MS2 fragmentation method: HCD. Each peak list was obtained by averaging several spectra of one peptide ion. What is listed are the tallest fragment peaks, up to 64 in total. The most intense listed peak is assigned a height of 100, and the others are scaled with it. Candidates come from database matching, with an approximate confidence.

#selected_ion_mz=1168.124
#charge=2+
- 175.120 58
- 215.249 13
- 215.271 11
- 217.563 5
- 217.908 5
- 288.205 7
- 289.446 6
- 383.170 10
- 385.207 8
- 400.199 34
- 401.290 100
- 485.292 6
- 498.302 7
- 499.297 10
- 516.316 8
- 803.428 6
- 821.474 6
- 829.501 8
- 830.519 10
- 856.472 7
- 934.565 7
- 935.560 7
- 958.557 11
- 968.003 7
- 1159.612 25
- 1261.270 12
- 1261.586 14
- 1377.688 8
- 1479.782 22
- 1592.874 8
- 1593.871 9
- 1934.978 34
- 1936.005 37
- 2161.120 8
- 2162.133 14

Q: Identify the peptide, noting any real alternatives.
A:
- (pam)-GDRPFVLGPTHEEVITDLIR, confident, 99%

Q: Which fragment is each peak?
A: y1 at 175.120, y2 at 288.205, b3-NH3 at 383.170, b3 at 400.199, y3 at 401.290, y4-H2O at 498.302, y4-NH3 at 499.297, y4 at 516.316, b14(2+) at 803.428, y7 at 829.501, b7 at 856.472, y8 at 958.557, b17(2+) at 968.003, precursor-NH3(2+) at 1159.612, b12 at 1377.688, y13 at 1479.782, y14 at 1592.874, y14 iso1 at 1593.871, b17 at 1934.978, y17 at 1936.005, b19 at 2161.120, b19 iso1 at 2162.133

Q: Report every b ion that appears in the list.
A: b3, b7, b12, b14, b17 and b19.

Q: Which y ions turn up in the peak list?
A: y1, y2, y3, y4, y7, y8, y13, y14 and y17.

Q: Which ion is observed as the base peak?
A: m/z: 401.290 | Ion: y3 | Description: the last 3 residues (LIR), charge 1+

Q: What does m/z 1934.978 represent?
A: Peak at m/z 1934.978, assigned b17: the first 17 residues (GDRPFVLGPTHEEVITD), charge 1+.